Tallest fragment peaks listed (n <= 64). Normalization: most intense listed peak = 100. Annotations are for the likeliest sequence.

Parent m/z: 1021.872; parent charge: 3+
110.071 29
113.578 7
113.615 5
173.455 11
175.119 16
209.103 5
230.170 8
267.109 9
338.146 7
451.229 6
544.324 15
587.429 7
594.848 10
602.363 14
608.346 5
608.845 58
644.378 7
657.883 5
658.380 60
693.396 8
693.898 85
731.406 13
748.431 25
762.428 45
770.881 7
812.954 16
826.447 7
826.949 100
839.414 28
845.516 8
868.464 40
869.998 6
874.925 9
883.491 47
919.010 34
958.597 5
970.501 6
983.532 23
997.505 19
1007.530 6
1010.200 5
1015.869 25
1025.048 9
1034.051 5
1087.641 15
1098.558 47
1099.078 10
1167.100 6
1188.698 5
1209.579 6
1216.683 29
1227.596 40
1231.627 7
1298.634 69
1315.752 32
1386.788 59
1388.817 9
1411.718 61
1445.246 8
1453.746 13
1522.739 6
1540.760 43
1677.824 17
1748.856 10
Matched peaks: y1+ at 175.119 | y5+ at 602.363 | y6+ at 731.406 | y7+ at 868.464 | y8+ at 997.505 | y9+ at 1098.558 | y10+ at 1227.596 | y11+ at 1298.634 | y12+ at 1411.718 | y13+ at 1540.760 | y13++ at 770.881 | y14+ at 1677.824 | y14++ at 839.414 | y15+ at 1748.856 | y15++ at 874.925 | b1+ at 587.429 | b3+ at 845.516 | b4+ at 958.597 | b5+ at 1087.641 | b5++ at 544.324 | b6+ at 1216.683 | b6++ at 608.845 | b7+ at 1315.752 | b7++ at 658.380 | b8+ at 1386.788 | b8++ at 693.898 | b9++ at 762.428 | b10++ at 826.949 | b11++ at 883.491 | b12++ at 919.010 | b13++ at 983.532 | b14++ at 1034.051 | b16++ at 1167.100 | b17++ at 1231.627 | b21++ at 1445.246 | y10-H2O+ at 1209.579 | y13-H2O+ at 1522.739 | b14-H2O++ at 1025.048 | p-H2O+++ at 1015.869 | AH internal at 209.103 | HE internal at 267.109 | AHE internal at 338.146 | AHEL internal at 451.229 | immonium H at 110.071 | intact tag at 230.170
Candidate: (+229.16)-K(+229.16)EELEEVAHELAETEHENTVLR - very high
Explained intensity: 88% | Bond coverage: 17 of 21 | Protein match: Outer dense fiber protein 2 (ODF2, Q5BJF6) | Location: 159-180 | Species: Homo sapiens | Stretches of unproven order: N18-L21

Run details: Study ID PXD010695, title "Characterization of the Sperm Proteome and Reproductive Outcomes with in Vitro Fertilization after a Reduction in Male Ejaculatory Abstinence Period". The origin of the sample is Homo sapiens. The study asks why semen from a short ejaculatory abstinence gives better sperm quality and IVF outcomes. Normal men gave a semen sample after 3–7 days of abstinence and a second one after 1–3 hours, and sperm proteomes and protein lysine modifications were compared between the two abstinence periods. Conditions of this sample: material: sperm from semen; clinical group: normal. Protease: trypsin. Precursors were fragmented using HCD; instrument: Orbitrap Fusion.